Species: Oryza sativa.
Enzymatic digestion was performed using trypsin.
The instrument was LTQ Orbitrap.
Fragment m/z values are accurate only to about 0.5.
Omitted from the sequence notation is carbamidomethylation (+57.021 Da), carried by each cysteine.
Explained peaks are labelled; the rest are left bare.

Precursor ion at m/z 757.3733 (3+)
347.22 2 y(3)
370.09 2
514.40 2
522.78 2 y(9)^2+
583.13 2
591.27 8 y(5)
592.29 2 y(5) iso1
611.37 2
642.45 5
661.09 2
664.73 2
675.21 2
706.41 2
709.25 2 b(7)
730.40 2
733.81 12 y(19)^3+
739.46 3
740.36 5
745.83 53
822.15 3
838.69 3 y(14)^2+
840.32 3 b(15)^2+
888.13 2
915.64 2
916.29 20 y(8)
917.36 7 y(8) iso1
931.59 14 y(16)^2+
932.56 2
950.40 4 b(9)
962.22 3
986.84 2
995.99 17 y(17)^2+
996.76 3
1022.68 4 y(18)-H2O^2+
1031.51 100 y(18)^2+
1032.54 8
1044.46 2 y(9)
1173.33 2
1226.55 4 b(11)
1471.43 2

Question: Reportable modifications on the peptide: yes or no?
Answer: Nope.

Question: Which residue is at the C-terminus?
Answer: Arginine, symbol R.

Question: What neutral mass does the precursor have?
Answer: 2269.098 Da, the result of (m/z minus 1.00728) times 3.

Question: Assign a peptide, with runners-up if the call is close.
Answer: {"AHAESVNLQFEKPLDEDTAR": "99%"}

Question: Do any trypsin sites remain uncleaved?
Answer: No.